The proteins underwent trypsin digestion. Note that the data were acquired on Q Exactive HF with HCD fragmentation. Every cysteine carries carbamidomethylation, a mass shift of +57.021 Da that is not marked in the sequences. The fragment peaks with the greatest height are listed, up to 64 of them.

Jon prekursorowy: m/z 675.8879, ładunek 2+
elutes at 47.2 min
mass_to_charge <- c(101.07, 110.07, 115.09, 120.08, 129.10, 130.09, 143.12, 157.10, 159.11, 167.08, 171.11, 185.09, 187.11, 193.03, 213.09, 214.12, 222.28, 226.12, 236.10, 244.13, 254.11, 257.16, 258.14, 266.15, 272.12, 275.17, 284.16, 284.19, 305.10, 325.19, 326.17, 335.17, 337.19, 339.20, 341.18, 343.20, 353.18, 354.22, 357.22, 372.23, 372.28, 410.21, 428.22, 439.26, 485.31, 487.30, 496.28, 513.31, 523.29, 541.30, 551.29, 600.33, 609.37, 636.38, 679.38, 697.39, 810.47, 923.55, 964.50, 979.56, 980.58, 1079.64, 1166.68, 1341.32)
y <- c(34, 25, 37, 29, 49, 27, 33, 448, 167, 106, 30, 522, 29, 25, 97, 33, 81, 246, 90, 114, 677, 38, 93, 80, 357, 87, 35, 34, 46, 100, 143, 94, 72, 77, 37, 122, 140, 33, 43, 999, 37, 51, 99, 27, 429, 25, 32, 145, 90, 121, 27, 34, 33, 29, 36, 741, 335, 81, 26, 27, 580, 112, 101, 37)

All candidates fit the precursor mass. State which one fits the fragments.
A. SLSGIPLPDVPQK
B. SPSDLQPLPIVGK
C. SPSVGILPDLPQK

C, which is SPSVGILPDLPQK. A count of matched b and y ions gives 3 for A, 4 for B and 15 for C.

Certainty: confident
Fragment matches: 101.07 = imm(Q) | 129.10 = y1-H2O | 130.09 = y1-NH3 | 143.12 = internal GI-CO | 157.10 = a2 | 159.11 = internal SV-CO | 167.08 = b2-H2O | 171.11 = internal GI | 185.09 = b2 | 187.11 = internal SV | 213.09 = internal PD | 226.12 = internal PQ | 244.13 = a3 | 254.11 = b3-H2O | 257.16 = y2-H2O | 258.14 = y2-NH3 | 266.15 = internal PSV-H2O | 272.12 = b3 | 275.17 = y2 | 284.16 = internal PSV | 284.19 = internal GIL | 326.17 = internal LPD | 339.20 = internal LPQ | 341.18 = internal PSVG | 353.18 = b4-H2O | 354.22 = y3-H2O | 357.22 = internal SVGI | 372.23 = y3 | 410.21 = b5-H2O | 428.22 = b5 | 485.31 = y4 | 513.31 = a6 | 523.29 = b6-H2O | 541.30 = b6 | 551.29 = internal PDLPQ | 600.33 = y5 | 636.38 = b7-H2O | 679.38 = y6-H2O | 697.39 = y6 | 810.47 = y7 | 923.55 = y8 | 979.56 = b10 | 980.58 = y9 | 1079.64 = y10 | 1166.68 = y11